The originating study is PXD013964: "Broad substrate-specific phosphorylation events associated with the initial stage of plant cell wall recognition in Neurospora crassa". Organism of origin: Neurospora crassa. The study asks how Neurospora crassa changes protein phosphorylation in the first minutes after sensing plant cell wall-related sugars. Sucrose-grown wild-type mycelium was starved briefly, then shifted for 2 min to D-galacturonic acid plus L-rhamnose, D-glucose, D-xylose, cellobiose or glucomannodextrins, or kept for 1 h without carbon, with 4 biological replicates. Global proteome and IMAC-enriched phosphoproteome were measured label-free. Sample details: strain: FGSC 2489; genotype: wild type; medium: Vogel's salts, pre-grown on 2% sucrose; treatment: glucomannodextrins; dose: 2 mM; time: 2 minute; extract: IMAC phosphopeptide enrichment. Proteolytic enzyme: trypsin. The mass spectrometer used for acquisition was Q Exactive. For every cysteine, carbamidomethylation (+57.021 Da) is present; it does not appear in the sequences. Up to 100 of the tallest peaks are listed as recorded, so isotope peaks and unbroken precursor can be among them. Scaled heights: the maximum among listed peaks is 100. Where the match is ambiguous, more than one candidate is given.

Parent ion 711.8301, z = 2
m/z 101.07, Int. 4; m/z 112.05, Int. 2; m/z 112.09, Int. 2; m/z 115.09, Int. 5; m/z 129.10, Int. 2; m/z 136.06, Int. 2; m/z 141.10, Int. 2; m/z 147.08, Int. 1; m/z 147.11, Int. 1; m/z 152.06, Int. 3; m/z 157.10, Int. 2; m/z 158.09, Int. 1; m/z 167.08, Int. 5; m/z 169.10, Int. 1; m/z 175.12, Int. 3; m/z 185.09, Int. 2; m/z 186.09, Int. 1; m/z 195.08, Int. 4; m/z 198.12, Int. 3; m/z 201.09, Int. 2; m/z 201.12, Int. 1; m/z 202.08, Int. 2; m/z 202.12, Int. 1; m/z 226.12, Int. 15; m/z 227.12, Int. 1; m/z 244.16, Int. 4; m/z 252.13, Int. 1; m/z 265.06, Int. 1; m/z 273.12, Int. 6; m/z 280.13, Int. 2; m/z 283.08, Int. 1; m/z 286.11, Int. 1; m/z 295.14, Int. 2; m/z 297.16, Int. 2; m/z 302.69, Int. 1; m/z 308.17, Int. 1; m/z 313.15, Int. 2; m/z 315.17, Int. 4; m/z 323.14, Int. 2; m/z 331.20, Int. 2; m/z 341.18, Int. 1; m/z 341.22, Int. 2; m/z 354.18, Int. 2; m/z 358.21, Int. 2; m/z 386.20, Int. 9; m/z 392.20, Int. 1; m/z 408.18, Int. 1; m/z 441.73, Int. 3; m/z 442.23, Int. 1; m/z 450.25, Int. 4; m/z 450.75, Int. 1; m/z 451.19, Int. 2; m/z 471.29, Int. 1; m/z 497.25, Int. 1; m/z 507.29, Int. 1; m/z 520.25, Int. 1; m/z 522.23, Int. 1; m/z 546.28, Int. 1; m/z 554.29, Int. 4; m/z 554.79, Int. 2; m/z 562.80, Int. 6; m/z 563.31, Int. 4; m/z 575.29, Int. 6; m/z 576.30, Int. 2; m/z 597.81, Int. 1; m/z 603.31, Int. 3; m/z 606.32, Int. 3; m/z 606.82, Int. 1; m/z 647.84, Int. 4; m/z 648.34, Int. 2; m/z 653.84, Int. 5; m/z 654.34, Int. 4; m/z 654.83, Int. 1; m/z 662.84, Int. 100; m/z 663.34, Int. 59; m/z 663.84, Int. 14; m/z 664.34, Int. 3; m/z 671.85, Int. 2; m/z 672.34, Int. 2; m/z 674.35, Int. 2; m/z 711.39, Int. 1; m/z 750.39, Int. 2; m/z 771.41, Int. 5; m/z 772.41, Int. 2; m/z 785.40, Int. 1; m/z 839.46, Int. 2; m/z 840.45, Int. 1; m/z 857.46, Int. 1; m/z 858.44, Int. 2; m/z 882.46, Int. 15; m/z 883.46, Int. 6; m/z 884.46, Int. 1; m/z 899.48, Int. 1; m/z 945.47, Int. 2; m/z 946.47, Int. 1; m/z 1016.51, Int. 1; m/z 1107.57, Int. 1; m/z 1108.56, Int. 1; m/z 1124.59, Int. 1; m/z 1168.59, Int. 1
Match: [Acetyl]-ASPQPARPS[Phospho]FSR (toss-up, 55%); else [Acetyl]-ASPQPARPSFS[Phospho]R (long shot, 35%)
The doubt is over which residue is modified.
Source protein: MesA protein (NCU00172, Q7RXB5); Organism: Neurospora crassa
Peak assignments, taking the likeliest candidate: 101.07: Q immonium; 112.09: R-NH3 immonium; 141.10: PA-CO internal; 157.10: SP-CO internal; 158.09: y1-NH3; 167.08: SP-H2O internal; 169.10: PA internal; 175.12: y1; 185.09: SP internal; 198.12: PQ-CO internal; 201.09: b2; 226.12: PQ internal; 227.12: PQ internal isotope; 265.06: PS[Phospho] internal; 280.13: b3-H2O; 295.14: SPQ-H2O internal; 297.16: QPA internal; 313.15: SPQ internal; 392.20: y3-NH3; 408.18: b4-H2O; 450.25: y8-H3PO4++; 450.75: y8-H3PO4++ isotope; 562.80: y10-H3PO4++; 575.29: y5-H3PO4; 576.30: y5-H3PO4 isotope; 606.32: y11-H3PO4++; 606.82: y11-H3PO4++ isotope; 662.84: precursor-H3PO4++; 663.34: precursor-H3PO4++ isotope; 663.84: precursor-H3PO4++ 2nd isotope; 664.34: precursor-H3PO4++ 3rd isotope; 750.39: b7; 899.48: y8-H3PO4; 1124.59: y10-H3PO4